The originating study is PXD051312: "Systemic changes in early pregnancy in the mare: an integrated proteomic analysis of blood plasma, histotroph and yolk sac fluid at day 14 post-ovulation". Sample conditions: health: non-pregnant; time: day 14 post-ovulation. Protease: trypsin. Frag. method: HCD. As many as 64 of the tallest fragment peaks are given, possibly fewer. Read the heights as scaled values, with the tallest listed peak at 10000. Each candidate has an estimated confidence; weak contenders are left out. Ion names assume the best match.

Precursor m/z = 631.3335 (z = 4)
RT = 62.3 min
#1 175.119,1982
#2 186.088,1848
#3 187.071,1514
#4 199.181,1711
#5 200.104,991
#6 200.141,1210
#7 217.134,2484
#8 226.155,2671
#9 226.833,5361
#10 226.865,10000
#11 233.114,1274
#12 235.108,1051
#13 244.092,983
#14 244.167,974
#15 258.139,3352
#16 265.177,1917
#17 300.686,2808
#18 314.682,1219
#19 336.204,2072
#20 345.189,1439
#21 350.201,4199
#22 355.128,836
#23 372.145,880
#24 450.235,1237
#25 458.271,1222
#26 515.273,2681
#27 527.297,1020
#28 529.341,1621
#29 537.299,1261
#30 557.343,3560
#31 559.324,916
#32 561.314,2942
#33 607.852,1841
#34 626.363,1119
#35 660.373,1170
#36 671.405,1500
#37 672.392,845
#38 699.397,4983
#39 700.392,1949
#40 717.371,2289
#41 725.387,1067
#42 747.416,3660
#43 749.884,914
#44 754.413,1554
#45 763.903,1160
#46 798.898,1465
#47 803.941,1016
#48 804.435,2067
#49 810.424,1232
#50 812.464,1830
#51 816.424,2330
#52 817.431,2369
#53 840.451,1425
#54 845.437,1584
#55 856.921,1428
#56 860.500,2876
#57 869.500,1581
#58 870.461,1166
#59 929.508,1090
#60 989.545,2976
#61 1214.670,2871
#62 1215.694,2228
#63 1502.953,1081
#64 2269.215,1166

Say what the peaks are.
y1 +R (175.119), y4 +SWL (561.314), y6 +SV (747.416), y7 +I (860.500), y8 +E (989.545), y9++ +K (559.324), y10++ +P (607.852), y14++ (803.941), b3 +TSR (345.189), b4 +L (458.271), b5 +V (557.343), b6 +C[+57.0215] (717.371), b7 +Q (845.437), a7 (817.431)

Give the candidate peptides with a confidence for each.
TSRLVC[+57.0215]QATGFSPKEISVSWLR
Probability: 0.99
Runners-up: none

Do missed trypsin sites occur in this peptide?
Yes, 2; the enzyme did not cut after R3 and K14.